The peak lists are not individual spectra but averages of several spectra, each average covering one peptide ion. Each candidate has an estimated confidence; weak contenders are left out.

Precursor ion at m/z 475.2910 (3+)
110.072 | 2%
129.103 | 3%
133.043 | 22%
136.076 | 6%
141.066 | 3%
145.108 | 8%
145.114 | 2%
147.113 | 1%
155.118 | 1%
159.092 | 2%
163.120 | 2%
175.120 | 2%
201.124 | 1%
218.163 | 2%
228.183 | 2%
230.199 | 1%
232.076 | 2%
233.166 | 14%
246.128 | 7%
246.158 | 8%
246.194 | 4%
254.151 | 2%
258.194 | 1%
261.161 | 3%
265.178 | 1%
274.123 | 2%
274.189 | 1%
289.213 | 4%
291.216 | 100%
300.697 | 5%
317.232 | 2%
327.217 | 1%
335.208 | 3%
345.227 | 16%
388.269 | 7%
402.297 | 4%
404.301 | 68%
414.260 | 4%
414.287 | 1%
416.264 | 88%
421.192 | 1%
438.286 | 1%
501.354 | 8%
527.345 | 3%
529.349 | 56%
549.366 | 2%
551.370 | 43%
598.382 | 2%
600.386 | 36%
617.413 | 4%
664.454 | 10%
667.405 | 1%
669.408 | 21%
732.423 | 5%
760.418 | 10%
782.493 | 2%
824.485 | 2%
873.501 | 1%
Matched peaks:
  291.216 y1+
  404.301 y2+
  551.370 y3+
  664.454 y4+
  824.485 y5+
  246.158 b1+
  345.227 b2+
  416.264 b3+
  529.349 b4+
  600.386 b5+
  760.418 b6+
  873.501 b7+
  274.189 y1-NH3+
  327.217 b2-H2O+
  218.163 a1+
  317.232 a2+
  388.269 a3+
  501.354 a4+
  732.423 a6+
  232.076 internal AC[Carbamidomethyl]
  233.166 internal LF-CO
  246.128 internal C[Carbamidomethyl]L-CO
  261.161 internal LF
  274.123 internal C[Carbamidomethyl]L
  421.192 internal C[Carbamidomethyl]LF
  133.043 immonium C(cam)
  145.108 whole tag
Possible sequences:
1. [iTRAQ4plex]-TVAIAC[Carbamidomethyl]LFIK[iTRAQ4plex] [99%]
Modified residues: an iTRAQ 4-plex tag on the N-terminus, carbamidomethylation on C6 and an iTRAQ 4-plex tag on K10
Theoretical neutral mass: 1422.8512 Da
Explained intensity: 85%
Cleavages seen: 9 of 9
Order taken from the database: none

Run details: The sample under study is from Plasmodium falciparum. Fragmentation method: HCD.